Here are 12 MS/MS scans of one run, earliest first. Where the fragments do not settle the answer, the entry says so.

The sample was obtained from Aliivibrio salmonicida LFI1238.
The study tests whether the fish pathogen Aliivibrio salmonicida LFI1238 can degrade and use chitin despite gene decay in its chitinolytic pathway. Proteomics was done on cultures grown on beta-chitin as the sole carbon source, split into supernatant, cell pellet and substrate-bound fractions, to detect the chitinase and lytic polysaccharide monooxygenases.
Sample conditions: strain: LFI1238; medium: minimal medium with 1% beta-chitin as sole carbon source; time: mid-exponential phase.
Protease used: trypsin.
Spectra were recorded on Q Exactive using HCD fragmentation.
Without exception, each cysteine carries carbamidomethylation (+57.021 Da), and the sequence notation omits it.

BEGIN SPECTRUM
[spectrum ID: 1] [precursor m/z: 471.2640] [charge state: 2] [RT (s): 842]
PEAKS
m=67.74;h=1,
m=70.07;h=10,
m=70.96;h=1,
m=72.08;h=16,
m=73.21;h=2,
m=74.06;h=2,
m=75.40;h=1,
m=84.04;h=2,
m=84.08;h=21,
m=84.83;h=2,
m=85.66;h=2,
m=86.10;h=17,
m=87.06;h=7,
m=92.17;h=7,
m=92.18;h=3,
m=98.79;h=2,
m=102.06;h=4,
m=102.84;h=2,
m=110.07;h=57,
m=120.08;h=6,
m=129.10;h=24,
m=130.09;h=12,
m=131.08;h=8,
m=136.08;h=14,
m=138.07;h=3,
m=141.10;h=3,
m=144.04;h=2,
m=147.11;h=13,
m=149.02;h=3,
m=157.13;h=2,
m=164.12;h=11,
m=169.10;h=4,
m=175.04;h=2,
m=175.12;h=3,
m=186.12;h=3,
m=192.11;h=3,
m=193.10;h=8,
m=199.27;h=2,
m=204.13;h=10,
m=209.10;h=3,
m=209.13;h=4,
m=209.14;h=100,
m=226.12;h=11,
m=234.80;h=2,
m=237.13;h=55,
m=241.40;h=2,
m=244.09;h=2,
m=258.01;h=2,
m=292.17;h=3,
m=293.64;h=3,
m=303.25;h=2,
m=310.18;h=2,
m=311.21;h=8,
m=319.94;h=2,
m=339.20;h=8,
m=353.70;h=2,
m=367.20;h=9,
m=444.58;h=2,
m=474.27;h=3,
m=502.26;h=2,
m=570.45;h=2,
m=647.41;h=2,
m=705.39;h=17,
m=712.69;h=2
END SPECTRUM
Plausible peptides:
#1 HVPAGIYGK (99%)
Peak assignments:
209.14: a2
110.07: Imm-H
237.13: b2
129.10: y1-18
84.08: Imm-K-17
86.10: Imm-L/I
705.39: y7
72.08: Imm-V
136.08: Imm-Y
147.11: y1
130.09: y1-17
226.12: PAG internal
70.07: Imm-P
204.13: y2
367.20: y3
339.20: PAGI internal
169.10: PA internal
141.10: PA-28 internal
186.12: y2-18
502.26: PAGIY internal

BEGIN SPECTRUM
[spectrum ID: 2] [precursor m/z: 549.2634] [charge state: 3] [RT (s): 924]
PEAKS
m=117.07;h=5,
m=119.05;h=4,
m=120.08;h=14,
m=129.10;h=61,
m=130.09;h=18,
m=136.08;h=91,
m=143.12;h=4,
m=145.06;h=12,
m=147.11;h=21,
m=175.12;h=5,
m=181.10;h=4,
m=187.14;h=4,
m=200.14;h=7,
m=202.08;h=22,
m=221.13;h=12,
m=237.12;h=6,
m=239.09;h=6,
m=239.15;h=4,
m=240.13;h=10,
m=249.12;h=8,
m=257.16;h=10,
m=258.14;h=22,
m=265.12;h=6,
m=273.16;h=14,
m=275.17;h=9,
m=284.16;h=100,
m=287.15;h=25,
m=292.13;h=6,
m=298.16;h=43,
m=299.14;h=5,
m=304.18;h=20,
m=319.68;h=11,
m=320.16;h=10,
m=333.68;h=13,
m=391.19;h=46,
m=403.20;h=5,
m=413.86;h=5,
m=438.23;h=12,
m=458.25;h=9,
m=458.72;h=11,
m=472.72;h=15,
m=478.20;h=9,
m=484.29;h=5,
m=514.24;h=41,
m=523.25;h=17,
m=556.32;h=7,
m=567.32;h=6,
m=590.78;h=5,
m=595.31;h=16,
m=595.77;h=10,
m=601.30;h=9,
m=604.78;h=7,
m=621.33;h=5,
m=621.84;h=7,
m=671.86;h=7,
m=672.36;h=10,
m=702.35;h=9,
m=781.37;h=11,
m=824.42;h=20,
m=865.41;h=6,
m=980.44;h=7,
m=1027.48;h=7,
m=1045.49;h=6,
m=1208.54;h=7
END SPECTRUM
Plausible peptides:
#1 FRPGHADYTYYQK (99%)
Peak assignments:
136.08: Imm-Y
129.10: y1-18
391.19: b7^2
298.16: b5^2
514.24: b9-18^2
287.15: b2-17
258.14: y2-17
147.11: y1
304.18: b2
130.09: y1-17
523.25: b9^2
595.31: b5
472.72: b8^2
120.08: Imm-F
333.68: b6^2
438.23: y3
781.37: b7
257.16: y2-18
595.77: b10-18^2
478.20: PGHAD internal
702.35: y5
601.30: y4
275.17: y2
458.25: b4
604.78: b10^2
980.44: y7
1027.48: b9-18
1208.54: b10
265.12: YT internal
567.32: a5
292.13: YQ internal
865.41: y6
237.12: YT-28 internal
1045.49: b9

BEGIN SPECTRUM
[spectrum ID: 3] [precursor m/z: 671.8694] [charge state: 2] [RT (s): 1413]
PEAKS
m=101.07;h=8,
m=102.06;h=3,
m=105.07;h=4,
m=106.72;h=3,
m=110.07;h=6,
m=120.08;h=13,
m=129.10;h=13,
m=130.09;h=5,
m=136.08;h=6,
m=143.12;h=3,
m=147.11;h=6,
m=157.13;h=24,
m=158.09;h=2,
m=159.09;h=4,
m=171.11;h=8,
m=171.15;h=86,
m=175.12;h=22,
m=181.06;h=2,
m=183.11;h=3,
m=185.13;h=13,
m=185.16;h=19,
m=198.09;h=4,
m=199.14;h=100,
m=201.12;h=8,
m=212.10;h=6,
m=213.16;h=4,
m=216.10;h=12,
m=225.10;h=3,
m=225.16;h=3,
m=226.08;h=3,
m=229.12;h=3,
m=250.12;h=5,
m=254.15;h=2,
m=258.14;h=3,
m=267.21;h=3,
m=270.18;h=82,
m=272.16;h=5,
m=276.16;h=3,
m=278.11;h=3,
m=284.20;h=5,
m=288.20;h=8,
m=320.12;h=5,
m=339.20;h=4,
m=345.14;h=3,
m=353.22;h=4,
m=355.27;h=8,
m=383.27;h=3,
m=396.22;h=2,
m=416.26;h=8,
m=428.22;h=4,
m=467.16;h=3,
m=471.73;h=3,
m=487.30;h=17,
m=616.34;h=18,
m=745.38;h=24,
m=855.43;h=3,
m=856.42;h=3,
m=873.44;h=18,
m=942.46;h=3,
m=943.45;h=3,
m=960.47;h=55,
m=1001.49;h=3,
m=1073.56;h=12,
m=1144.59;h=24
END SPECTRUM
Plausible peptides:
#1 VVALSQEEAQIR (99%)
Peak assignments:
199.14: b2
171.15: a2
270.18: b3
960.47: y8
157.13: AL-28 internal
1144.59: y10
745.38: y6
175.12: y1
616.34: y5
873.44: y7
487.30: y4
185.13: AL internal
1073.56: y9
216.10: SQ internal
416.26: y3
355.27: a4
288.20: y2
101.07: Imm-Q
171.11: VA internal
201.12: LS internal
272.16: ALS internal
284.20: VAL internal
198.09: SQ-18 internal
428.22: y7-18^2
856.42: y7-17
943.45: y8-17
183.11: LS-18 internal
855.43: y7-18
102.06: Imm-E
143.12: VA-28 internal
942.46: y8-18
383.27: b4
471.73: y8-18^2
345.14: SQE internal
158.09: y1-17
254.15: ALS-18 internal

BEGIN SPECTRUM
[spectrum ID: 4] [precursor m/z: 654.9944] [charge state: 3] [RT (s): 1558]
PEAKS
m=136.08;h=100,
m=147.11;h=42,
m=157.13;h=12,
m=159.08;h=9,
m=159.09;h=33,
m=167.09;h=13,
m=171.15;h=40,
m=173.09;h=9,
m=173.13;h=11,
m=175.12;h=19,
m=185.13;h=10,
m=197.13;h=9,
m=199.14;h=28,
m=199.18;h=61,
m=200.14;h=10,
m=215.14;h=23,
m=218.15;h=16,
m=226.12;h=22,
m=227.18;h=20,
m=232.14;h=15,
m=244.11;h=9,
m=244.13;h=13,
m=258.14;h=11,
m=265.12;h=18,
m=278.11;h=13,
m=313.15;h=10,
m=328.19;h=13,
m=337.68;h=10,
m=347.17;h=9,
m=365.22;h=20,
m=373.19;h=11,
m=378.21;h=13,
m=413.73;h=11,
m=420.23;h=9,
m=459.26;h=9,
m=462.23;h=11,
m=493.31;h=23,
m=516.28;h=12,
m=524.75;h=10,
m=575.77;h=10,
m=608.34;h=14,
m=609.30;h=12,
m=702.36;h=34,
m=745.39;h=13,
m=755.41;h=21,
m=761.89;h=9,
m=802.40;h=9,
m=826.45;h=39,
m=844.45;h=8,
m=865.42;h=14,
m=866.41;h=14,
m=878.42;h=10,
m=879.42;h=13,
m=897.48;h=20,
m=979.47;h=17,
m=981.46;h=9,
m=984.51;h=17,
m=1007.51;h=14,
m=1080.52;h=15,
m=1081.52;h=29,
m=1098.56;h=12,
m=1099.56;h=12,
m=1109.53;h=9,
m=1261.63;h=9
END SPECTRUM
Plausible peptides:
#1 KTGTAGWYNSAAFDKFAK (99%)
Peak assignments:
136.08: Imm-Y
147.11: y1
826.45: y7
702.36: b7
159.09: Imm-W
1081.52: y10-17
493.31: y4
755.41: y6
897.48: y8
365.22: y3
984.51: y9
218.15: y2
865.42: b8
608.34: y5
244.13: DK internal
278.11: YN internal
378.21: y6^2
516.28: b6
1099.56: y10 13C
1098.56: y10
413.73: y7^2
462.23: AFDK internal
200.14: y2-18
524.75: b10-18^2
244.11: GW internal
173.09: TA internal
1261.63: y11
459.26: b5
159.08: TG internal
Apparently also in the isolation window: IITTGGGGMVLCK [z=2] - b2 227.18, y3 420.23, y9 878.42, y10 979.47, y11 1080.52

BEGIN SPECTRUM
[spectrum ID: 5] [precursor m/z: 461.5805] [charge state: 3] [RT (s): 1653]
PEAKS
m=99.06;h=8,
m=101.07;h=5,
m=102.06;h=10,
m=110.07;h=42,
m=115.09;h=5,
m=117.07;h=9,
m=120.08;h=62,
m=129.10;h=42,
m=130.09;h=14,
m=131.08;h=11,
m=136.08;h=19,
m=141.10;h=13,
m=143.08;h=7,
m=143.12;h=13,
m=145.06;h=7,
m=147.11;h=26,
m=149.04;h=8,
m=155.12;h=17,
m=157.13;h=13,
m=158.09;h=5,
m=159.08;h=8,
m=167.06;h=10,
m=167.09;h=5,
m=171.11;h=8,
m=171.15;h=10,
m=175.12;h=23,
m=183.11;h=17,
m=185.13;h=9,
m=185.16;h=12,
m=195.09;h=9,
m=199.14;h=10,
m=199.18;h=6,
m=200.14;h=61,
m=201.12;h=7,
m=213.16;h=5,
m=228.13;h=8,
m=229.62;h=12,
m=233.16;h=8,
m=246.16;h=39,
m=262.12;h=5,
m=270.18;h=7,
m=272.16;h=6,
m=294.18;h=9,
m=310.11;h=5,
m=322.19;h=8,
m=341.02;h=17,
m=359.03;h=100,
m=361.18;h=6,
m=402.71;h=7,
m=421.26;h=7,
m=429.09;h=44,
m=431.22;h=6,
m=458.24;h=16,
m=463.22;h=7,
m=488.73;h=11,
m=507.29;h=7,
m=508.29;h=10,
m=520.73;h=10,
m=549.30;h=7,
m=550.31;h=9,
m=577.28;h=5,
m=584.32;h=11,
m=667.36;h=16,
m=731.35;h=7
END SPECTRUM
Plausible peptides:
#1 VVAIANDEIPDAR (90%)
Peak assignments:
246.16: y2
175.12: y1
458.24: y4
229.62: y4^2
199.14: b2
102.06: Imm-E
171.15: a2
270.18: b3
361.18: y3
158.09: y1-17

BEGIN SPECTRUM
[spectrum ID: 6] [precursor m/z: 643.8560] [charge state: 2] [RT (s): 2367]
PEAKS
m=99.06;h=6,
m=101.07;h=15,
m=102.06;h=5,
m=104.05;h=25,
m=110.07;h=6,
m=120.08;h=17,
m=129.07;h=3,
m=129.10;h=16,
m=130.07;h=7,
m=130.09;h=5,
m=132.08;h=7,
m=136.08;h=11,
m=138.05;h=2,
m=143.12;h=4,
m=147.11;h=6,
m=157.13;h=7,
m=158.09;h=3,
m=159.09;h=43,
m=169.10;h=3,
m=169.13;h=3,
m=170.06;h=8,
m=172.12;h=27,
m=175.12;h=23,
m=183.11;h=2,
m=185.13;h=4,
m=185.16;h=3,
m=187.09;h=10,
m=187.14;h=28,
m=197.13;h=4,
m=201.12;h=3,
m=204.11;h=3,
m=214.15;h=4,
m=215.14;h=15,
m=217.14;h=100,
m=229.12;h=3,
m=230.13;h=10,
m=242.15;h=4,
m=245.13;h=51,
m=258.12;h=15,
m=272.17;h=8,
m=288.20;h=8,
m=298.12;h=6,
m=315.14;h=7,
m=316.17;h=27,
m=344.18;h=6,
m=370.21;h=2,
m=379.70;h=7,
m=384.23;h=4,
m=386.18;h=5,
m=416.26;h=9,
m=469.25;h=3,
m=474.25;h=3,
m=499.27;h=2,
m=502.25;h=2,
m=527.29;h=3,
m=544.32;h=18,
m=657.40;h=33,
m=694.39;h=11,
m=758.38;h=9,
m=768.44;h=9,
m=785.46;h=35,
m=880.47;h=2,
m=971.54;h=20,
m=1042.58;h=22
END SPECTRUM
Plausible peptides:
#1 MLAWQLQQLR (99%)
Peak assignments:
217.14: a2
245.13: b2
159.09: Imm-W
785.46: y6
657.40: y5
316.17: b3
104.05: Imm-M
175.12: y1
1042.58: y8
971.54: y7
544.32: y4
258.12: AW internal
101.07: Imm-Q
230.13: AW-28 internal
416.26: y3
768.44: y6-17
288.20: y2
157.13: LA-28 internal
315.14: WQ internal
386.18: AWQ internal
185.13: LA internal
242.15: QL internal
214.15: QL-28 internal
158.09: y1-17
527.29: y4-17
474.25: a4
499.27: LAWQ internal
502.25: b4
370.21: QLQ internal

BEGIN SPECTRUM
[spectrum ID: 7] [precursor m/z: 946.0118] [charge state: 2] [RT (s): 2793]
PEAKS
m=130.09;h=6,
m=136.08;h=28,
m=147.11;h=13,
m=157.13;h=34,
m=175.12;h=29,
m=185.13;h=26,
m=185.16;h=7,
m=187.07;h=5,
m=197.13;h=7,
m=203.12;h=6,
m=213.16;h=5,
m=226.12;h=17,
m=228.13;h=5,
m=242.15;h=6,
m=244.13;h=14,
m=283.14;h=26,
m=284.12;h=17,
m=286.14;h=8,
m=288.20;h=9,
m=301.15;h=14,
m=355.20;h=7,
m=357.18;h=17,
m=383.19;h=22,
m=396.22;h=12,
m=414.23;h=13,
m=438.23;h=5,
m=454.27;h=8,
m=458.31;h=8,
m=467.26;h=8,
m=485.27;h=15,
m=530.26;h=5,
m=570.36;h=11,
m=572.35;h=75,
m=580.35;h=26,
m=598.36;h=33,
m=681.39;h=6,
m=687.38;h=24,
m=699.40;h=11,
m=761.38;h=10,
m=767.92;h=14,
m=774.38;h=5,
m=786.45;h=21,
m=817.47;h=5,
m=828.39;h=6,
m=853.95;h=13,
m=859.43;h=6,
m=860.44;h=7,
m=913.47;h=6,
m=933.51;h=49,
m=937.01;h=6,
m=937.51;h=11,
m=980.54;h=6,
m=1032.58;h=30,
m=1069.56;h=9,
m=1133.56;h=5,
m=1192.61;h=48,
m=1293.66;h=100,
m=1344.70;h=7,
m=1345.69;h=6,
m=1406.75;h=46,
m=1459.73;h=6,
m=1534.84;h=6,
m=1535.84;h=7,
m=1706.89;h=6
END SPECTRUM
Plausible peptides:
#1 AIGDKLTCVFVDNGLLR (99%)
Peak assignments:
1293.66: y11
572.35: y5
933.51: y8
1192.61: y10
1406.75: y12
157.13: a2
598.36: b6
1032.58: y9
175.12: y1
580.35: b6-18
185.13: b2
687.38: y6
786.45: y7
357.18: b4
485.27: b5
767.92: y13^2
244.13: DK internal
301.15: GDK internal
853.95: y15^2
414.23: IGDK internal
699.40: b7
570.36: a6
937.51: prec-18^2 13C
288.20: y2
467.26: y8^2
286.14: IGD internal
458.31: y4
1535.84: y13 13C
681.39: b7-18
1706.89: y15
242.15: b3
1534.84: y13
937.01: prec-18^2
859.43: b8

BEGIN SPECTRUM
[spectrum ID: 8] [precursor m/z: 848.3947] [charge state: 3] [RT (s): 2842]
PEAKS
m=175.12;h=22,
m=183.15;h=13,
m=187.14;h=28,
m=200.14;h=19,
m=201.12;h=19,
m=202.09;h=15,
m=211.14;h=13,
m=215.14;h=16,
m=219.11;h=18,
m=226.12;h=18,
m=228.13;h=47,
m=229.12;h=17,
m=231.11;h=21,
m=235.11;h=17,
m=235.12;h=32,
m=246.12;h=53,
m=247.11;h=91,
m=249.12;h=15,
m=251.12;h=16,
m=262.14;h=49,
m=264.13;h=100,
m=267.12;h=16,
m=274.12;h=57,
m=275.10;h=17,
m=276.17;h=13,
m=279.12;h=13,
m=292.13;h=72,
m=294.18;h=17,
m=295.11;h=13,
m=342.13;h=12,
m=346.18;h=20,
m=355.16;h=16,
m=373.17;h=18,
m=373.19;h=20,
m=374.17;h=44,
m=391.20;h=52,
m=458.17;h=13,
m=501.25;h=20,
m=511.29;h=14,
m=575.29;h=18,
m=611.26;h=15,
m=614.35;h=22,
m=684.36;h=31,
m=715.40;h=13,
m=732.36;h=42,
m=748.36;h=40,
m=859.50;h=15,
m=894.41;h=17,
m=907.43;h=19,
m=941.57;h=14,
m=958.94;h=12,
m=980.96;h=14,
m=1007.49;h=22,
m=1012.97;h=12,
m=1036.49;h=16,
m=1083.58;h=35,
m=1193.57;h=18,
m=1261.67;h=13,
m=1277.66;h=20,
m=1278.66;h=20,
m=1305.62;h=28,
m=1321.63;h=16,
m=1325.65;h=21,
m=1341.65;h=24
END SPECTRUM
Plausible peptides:
#1 QYVQFSGMNFPHIM(ox)VPLM(ox)EDK (50%)
#2 QYVQFSGM(ox)NFPHIM(ox)VPLMEDK (25%)
#3 QYVQFSGM(ox)NFPHIMVPLM(ox)EDK (10%)
Too few site-determining ions to place the modification firmly.
Peak assignments for the leading candidate:
264.13: a2
292.13: b2
274.12: b2-18
391.20: b3
262.14: y2
374.17: b3-17
748.36: y6
684.36: y6-64
1341.65: y11
501.25: b4-18
1278.66: y11-64 13C
1277.66: y11-64
373.19: b3-18
373.17: y3-18
275.10: b2-17
980.96: y17-64^2
1012.97: y17^2

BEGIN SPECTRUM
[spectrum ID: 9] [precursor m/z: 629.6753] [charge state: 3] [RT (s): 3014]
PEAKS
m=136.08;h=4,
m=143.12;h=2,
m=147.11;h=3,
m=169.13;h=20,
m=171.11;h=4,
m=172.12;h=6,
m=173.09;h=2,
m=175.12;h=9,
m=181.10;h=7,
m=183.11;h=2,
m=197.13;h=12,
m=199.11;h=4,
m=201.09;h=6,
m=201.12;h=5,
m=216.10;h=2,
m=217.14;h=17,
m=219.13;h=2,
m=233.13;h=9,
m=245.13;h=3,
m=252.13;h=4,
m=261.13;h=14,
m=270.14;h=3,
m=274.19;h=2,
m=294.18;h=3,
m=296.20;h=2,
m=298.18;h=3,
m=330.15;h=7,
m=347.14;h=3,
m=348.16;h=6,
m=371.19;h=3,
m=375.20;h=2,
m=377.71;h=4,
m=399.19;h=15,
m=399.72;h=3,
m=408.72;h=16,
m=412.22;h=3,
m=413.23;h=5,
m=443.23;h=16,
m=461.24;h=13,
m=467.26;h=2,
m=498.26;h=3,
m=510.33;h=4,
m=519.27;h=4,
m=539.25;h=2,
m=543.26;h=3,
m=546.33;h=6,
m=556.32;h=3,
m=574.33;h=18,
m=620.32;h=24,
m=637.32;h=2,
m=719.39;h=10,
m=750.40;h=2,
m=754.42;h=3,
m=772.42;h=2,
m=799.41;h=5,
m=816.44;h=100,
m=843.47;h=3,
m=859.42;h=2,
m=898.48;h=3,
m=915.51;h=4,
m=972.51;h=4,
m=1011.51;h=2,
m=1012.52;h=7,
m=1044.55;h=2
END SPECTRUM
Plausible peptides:
#1 M(ox)LSLIPTAEVPVTNMVR (99%)
Peak assignments:
816.44: y7
620.32: y5
574.33: b5
443.23: b4-18
408.72: y7^2
399.19: PTAE internal
261.13: b2
461.24: b4
197.13: b2-64
719.39: y6
233.13: a2
175.12: y1
330.15: b3-18
181.10: PT-18 internal
201.09: AE internal
546.33: a5
348.16: b3
201.12: LS internal
799.41: y7-17
519.27: y4
510.33: b5-64
199.11: PT internal
171.11: PT-28 internal
972.51: b9
915.51: y8
252.13: PTA-18 internal
556.32: b5-18
399.72: y7-18^2
754.42: b7-18
498.26: PTAEV internal
270.14: PTA internal
843.47: b8
298.18: PVT internal
898.48: y8-17
347.14: TNM internal
412.22: PVTN internal
543.26: PVTNM internal
772.42: b7
1044.55: y9
296.20: VPV internal
216.10: TN internal
274.19: y2
173.09: TA internal
183.11: LS-18 internal

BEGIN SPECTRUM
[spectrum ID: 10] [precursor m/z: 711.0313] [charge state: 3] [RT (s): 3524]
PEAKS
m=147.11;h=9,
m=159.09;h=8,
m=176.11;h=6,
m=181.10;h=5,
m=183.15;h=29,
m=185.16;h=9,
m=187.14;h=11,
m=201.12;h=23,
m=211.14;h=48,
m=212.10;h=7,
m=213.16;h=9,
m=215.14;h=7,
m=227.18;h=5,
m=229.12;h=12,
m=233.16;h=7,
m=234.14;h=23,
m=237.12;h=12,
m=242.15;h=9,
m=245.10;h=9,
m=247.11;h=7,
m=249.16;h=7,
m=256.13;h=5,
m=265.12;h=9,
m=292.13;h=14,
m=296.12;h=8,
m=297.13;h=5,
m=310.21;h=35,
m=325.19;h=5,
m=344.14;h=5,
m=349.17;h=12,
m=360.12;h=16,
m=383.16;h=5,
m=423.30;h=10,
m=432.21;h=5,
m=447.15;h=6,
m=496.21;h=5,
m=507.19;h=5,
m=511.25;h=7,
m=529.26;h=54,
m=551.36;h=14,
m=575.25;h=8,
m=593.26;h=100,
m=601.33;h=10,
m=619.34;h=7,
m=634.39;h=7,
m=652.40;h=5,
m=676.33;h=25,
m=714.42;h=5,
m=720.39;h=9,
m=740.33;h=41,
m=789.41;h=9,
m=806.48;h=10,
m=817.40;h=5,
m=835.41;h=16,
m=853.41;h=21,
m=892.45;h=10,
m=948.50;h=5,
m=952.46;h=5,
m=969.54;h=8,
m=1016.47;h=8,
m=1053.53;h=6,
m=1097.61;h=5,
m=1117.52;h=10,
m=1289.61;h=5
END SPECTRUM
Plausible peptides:
#1 GAYPLVLQTATYLFPM(ox)DSK (99%)
Peak assignments:
593.26: y5
529.26: y5-64
740.33: y6
310.21: PLV internal
676.33: y6-64
234.14: y2
853.41: y7
360.12: PM(ox)D internal
292.13: b3
551.36: PLVLQ internal
349.17: y3
423.30: PLVL internal
1117.52: y9
601.33: b6
789.41: y7-64
147.11: y1
575.25: y5-18
1016.47: y8
447.15: PM(ox)DS internal
1053.53: y9-64
432.21: y4-64
496.21: y4
652.40: PLVLQT internal
714.42: b7
1289.61: y11
297.13: y5^2
507.19: FPM(ox)D internal
Apparently also in the isolation window: DLDDDIKGKDVLLVEDIIDTGNTLSK [z=4] - b2 229.12, b3 344.14, y6 619.34, y7 720.39, y8 835.41, y9 948.50

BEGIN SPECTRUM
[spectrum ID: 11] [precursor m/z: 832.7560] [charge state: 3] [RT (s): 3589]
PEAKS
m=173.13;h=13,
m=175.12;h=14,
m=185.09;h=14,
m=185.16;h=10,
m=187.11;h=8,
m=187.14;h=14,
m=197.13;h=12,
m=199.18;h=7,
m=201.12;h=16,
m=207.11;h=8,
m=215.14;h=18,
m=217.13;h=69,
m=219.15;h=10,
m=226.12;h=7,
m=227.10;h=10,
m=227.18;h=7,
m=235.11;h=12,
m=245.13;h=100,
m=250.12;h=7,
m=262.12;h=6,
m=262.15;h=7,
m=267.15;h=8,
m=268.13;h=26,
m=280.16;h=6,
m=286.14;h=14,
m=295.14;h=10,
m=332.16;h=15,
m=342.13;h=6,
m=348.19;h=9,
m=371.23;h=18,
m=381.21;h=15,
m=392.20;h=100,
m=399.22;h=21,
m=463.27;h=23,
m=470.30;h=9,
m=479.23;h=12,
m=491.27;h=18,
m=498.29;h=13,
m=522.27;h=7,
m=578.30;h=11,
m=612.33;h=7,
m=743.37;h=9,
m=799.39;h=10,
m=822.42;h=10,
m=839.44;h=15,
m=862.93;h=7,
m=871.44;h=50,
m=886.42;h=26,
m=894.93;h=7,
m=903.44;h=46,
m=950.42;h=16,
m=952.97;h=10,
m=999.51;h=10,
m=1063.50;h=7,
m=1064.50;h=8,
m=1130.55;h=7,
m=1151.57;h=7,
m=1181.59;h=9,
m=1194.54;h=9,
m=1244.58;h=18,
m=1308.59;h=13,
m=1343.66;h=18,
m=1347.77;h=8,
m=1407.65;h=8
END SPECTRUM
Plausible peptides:
#1 ISPFFVPSTIVNMISGHM(ox)SIM(ox)R (90%)
Peak assignments:
871.44: y16-64^2
903.44: y16^2
886.42: y8-64
1343.66: y12-64
1244.58: y11-64
950.42: y8
201.12: b2
175.12: y1
1308.59: y11
173.13: a2
952.97: y17^2
999.51: y9-64
799.39: y7-64
1194.54: y10
1407.65: y12
1064.50: y9 13C
522.27: y4
1063.50: y9
1130.55: y10-64
894.93: y16-17^2
280.16: b3-18

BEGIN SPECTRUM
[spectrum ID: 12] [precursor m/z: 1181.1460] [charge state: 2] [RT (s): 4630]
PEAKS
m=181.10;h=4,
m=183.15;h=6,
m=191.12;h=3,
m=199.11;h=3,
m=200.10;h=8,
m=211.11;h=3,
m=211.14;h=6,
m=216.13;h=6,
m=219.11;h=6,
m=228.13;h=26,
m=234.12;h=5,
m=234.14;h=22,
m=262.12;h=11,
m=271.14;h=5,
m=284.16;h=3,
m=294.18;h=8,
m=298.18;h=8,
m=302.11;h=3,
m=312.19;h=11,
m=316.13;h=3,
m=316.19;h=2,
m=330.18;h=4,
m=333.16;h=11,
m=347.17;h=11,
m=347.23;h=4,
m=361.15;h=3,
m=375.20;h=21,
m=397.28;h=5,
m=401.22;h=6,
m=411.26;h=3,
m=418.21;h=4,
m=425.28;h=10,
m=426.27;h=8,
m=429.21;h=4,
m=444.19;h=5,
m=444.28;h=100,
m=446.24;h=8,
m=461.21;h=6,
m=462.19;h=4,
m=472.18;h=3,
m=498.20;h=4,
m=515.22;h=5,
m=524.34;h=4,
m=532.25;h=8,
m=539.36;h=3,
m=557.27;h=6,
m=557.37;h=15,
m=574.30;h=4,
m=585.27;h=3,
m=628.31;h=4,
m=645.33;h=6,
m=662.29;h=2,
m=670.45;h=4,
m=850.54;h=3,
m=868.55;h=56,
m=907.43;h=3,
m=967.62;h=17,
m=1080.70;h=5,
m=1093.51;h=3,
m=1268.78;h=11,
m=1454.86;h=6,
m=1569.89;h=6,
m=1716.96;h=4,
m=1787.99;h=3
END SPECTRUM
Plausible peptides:
#1 INFAQAFDWSTIVPTLLPLSK (99%)
Peak assignments:
444.28: y4
868.55: y8
228.13: b2
234.14: y2
375.20: b3
967.62: y9
557.37: y5
1268.78: y12
262.12: NF internal
312.19: PTL internal
347.17: FAQ internal
333.16: NFA internal
425.28: PTLL internal
200.10: AQ internal
294.18: PTL-18 internal
298.18: VPT internal
426.27: y4-18
446.24: b4
211.14: LP internal
645.33: b6
1569.89: y14
1454.86: y13
216.13: y2-18
183.15: LP-28 internal
219.11: FA internal
461.21: NFAQ internal
557.27: b5-17
271.14: AQA internal
1080.70: y10
234.12: NF-28 internal
181.10: PT-18 internal
1716.96: y15
574.30: b5
347.23: y3
418.21: FAQA internal
670.45: y6
628.31: b6-17
429.21: b4-17
462.19: QAFD internal
211.11: b2-17
191.12: FA-28 internal
1787.99: y16
411.26: TIVP internal
199.11: PT internal
1093.51: b9
907.43: b8
539.36: y5-18
850.54: y8-18
302.11: DW internal